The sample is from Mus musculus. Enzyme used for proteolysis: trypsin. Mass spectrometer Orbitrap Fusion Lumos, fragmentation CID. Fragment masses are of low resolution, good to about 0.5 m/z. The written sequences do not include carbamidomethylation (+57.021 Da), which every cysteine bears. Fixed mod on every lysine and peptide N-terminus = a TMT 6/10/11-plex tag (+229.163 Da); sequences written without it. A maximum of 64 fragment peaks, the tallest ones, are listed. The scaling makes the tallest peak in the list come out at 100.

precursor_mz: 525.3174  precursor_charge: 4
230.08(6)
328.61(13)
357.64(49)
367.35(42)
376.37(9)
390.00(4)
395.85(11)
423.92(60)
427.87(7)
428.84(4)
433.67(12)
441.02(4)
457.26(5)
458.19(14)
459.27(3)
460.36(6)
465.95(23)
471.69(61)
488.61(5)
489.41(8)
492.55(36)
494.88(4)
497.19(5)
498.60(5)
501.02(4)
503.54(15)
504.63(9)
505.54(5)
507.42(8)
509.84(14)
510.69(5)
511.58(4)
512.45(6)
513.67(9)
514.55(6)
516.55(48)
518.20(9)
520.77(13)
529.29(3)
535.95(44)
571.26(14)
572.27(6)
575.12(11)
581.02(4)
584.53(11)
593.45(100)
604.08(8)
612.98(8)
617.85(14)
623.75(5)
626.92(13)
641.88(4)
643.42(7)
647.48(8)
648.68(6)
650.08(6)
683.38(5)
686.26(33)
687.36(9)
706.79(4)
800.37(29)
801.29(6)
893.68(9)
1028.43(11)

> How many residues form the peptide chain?
The peptide is 12 residues long.

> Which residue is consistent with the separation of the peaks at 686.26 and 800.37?
The spacing comes out at 114.11. That corresponds to asparagine (N), residue mass 114.04.

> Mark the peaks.
367.35 → y(2)++
423.92 → y(3)++
492.55 → y(4)++
535.95 → y(5)++
593.45 → y(6)++
395.85 → y(6)+++
433.67 → y(7)+++
706.79 → y(8)++
471.69 → y(8)+++
509.84 → y(9)+++
458.19 → b(2)
571.26 → b(3)
686.26 → b(4)
800.37 → b(5)
457.26 → b(6)++
1028.43 → b(7)
626.92 → b(9)++
683.38 → b(10)++
617.85 → b(9)-H2O++
520.77 → p-H2O++++
459.27 → b(2) iso1
572.27 → b(3) iso1
687.36 → b(4) iso1
801.29 → b(5) iso1

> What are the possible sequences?
  EVLDNLDSHLKK	99%

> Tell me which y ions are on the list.
y2, y3, y4, y5, y6, y7, y8 and y9.

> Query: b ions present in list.
b2, b3, b4, b5, b6, b7, b9 and b10.

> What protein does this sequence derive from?
L-gulonolactone oxidase (Gulo, P58710), residues 201 to 212.

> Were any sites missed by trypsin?
1, after K11.